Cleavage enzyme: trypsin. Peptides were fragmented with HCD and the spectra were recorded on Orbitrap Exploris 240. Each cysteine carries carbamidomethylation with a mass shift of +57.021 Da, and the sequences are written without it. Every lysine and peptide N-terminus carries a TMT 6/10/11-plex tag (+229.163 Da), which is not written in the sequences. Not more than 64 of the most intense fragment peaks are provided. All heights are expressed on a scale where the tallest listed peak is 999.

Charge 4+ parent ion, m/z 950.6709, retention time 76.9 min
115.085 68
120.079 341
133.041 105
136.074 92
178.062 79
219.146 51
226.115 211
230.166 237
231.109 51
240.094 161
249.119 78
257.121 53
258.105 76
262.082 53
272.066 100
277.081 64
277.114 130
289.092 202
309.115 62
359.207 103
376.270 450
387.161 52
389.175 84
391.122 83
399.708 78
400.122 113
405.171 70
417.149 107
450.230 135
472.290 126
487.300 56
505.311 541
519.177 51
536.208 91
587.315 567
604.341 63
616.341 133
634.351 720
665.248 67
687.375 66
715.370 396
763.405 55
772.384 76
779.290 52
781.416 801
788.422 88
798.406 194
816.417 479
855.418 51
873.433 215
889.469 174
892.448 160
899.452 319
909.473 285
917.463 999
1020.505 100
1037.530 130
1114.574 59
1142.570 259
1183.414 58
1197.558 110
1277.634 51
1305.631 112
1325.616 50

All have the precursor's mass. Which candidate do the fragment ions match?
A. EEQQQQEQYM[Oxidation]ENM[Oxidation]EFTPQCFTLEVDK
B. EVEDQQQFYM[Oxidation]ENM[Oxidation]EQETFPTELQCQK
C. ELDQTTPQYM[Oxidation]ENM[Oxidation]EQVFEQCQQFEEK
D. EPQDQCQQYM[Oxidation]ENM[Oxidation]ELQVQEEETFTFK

Answer C: ELDQTTPQYM[Oxidation]ENM[Oxidation]EQVFEQCQQFEEK. Matched b and y ions by option: 2 for A, 3 for B, 16 for C and 3 for D.

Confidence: 99%
Annotated peaks:
ion	m/z
y1+	376.27
y2+	505.31
y3+	634.35
y4+	781.42
y5+	909.47
y6+	1037.53
y7+	1197.56
y8+	1325.62
b1+	359.21
b2+	472.29
b3+	587.32
b4+	715.37
b5+	816.42
b6+	917.46
b8+	1142.57
b9+	1305.63
y2-H2O+	487.30
y3-H2O+	616.34
y4-H2O+	763.41
y5-NH3+	892.45
y6-NH3+	1020.51
b5-H2O+	798.41
b6-H2O+	899.45
a4+	687.38
a5+	788.42
a6+	889.47
a8+	1114.57
a9+	1277.63
int PQ	226.12
int EQ-H2O	240.09
int FE-CO	249.12
int QQ	257.12
int EQ	258.11
int NM[Oxidation]	262.08
int M[Oxidation]E	277.08
int FE	277.11
int QC	289.09
int FEQ-H2O	387.16
int PQY	389.18
int M[Oxidation]EN	391.12
int FEQ	405.17
int QCQ	417.15
int NM[Oxidation]EQ	519.18
int PQYM[Oxidation]	536.21
int PQYM[Oxidation]E	665.25
int PQYM[Oxidation]EN	779.29
F immonium	120.08
C(cam) immonium	133.04
Y immonium	136.07
cleaved tag	230.17